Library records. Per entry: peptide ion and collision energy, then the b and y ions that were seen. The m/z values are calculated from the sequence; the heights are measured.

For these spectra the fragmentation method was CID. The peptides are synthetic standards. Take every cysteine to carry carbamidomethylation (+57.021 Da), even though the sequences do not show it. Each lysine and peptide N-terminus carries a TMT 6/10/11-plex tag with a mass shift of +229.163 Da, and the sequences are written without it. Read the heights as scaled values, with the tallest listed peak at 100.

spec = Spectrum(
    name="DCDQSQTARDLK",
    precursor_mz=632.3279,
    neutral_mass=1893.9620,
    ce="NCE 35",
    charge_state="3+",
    peaks=[(345.197, 17, "b(1)"), (376.276, 20, "y(1)"), (380.748, 1, "y(4)++"), (416.266, 5, "y(5)++"), (466.790, 4, "y(6)++"), (489.360, 50, "y(2)"), (505.228, 7, "b(2)"), (530.819, 3, "y(7)++"), (574.335, 7, "y(8)++"), (604.387, 26, "y(3)"), (620.255, 80, "b(3)"), (638.365, 100, "y(9)++"), (646.299, 8, "b(9)++"), (695.878, 5, "y(10)++"), (703.812, 57, "b(10)++"), (748.313, 17, "b(4)"), (760.488, 8, "y(4)"), (775.893, 59, "y(11)++"), (835.345, 11, "b(5)"), (963.404, 8, "b(6)"), (1064.452, 3, "b(7)"), (1135.489, 3, "b(8)")]
)

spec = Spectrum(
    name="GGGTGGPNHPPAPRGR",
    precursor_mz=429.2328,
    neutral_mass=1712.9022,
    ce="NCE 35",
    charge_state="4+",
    peaks=[(243.151, 10, "y(4)++"), (250.817, 2, "y(7)+++"), (278.669, 2, "y(5)++"), (296.503, 6, "y(8)+++"), (327.196, 11, "y(6)++"), (334.518, 1, "y(9)+++"), (344.213, 2, "b(2)"), (366.869, 32, "y(10)+++"), (375.722, 100, "y(7)++"), (385.876, 24, "y(11)+++"), (401.235, 7, "b(3)"), (404.883, 19, "y(12)+++"), (438.566, 2, "y(13)+++"), (444.252, 9, "y(8)++"), (482.744, 15, "b(9)++"), (485.294, 3, "y(4)"), (501.273, 10, "y(9)++"), (502.282, 11, "b(4)"), (513.937, 3, "b(15)+++"), (549.799, 27, "y(10)++"), (556.331, 1, "y(5)"), (559.304, 9, "b(5)"), (578.310, 7, "y(11)++"), (579.796, 2, "b(11)++"), (606.821, 6, "y(12)++"), (615.315, 1, "b(12)++"), (616.325, 20, "b(6)"), (653.384, 2, "y(6)"), (750.437, 2, "y(7)"), (827.421, 7, "b(8)")]
)

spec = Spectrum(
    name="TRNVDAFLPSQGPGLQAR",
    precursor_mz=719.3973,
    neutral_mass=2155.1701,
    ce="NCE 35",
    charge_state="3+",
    peaks=[(301.185, 2, "b(3)++"), (321.190, 1, "y(6)++"), (374.215, 3, "y(3)"), (408.232, 39, "b(5)++"), (413.730, 1, "y(8)++"), (443.751, 5, "b(6)++"), (487.299, 3, "y(4)"), (505.773, 37, "y(10)++"), (517.285, 43, "b(7)++"), (544.320, 3, "y(5)"), (562.315, 6, "y(11)++"), (573.827, 100, "b(8)++"), (601.362, 2, "b(3)"), (622.353, 6, "b(9)++"), (635.849, 1, "y(12)++"), (641.373, 17, "y(6)"), (665.869, 8, "b(10)++"), (671.367, 1, "y(13)++"), (698.394, 53, "y(7)"), (700.430, 9, "b(4)"), (728.881, 2, "y(14)++"), (729.899, 10, "b(11)++"), (758.409, 12, "b(12)++"), (806.936, 1, "b(13)++"), (815.457, 4, "b(5)"), (826.453, 7, "y(8)"), (835.447, 1, "b(14)++"), (886.494, 4, "b(6)"), (891.989, 3, "b(15)++"), (913.485, 11, "y(9)"), (956.018, 4, "b(16)++"), (991.536, 3, "b(17)++"), (1010.538, 60, "y(10)"), (1033.563, 13, "b(7)"), (1123.622, 3, "y(11)"), (1146.647, 31, "b(8)"), (1270.690, 1, "y(12)"), (1341.727, 9, "y(13)")]
)

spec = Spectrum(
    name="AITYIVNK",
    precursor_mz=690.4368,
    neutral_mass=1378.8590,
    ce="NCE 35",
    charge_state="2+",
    peaks=[(301.207, 61, "b(1)"), (376.276, 27, "y(1)"), (414.291, 49, "b(2)"), (490.319, 62, "y(2)"), (515.339, 44, "b(3)"), (540.337, 3, "y(7)++"), (589.387, 76, "y(3)"), (678.402, 43, "b(4)"), (702.471, 47, "y(4)"), (791.486, 76, "b(5)"), (865.534, 54, "y(5)"), (890.555, 38, "b(6)"), (966.582, 100, "y(6)"), (1004.598, 13, "b(7)"), (1079.666, 40, "y(7)")]
)

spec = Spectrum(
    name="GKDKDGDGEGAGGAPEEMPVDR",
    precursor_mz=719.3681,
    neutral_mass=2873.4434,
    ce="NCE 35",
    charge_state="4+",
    peaks=[(380.242, 6, "b(3)++"), (411.259, 24, "b(5)+++"), (468.608, 48, "b(7)+++"), (486.726, 66, "y(8)++"), (487.615, 32, "b(8)+++"), (522.245, 4, "y(9)++"), (549.637, 6, "b(10)+++"), (550.756, 2, "y(10)++"), (579.266, 14, "y(11)++"), (592.323, 12, "b(12)+++"), (614.785, 2, "y(12)++"), (616.384, 8, "b(5)++"), (617.308, 24, "y(5)"), (635.009, 4, "b(14)+++"), (643.296, 2, "y(13)++"), (644.450, 4, "b(2)"), (667.360, 6, "b(15)+++"), (702.409, 30, "b(7)++"), (705.999, 6, "y(19)+++"), (707.817, 6, "y(14)++"), (710.374, 10, "b(16)+++"), (744.341, 2, "y(20)+++"), (746.350, 16, "y(6)"), (753.388, 28, "b(17)+++"), (759.477, 4, "b(3)"), (795.441, 4, "b(9)++"), (797.068, 12, "b(18)+++"), (823.951, 4, "b(10)++"), (829.419, 4, "b(19)+++"), (859.470, 8, "b(11)++"), (875.393, 12, "y(7)"), (879.865, 4, "y(18)++"), (887.981, 4, "b(12)++"), (900.784, 10, "b(21)+++"), (916.491, 18, "b(13)++"), (952.010, 100, "b(14)++"), (972.445, 52, "y(8)"), (1000.536, 6, "b(15)++"), (1058.494, 2, "y(19)++"), (1065.057, 2, "b(16)++"), (1129.579, 4, "b(17)++"), (1157.526, 2, "y(11)"), (1471.648, 2, "y(15)")]
)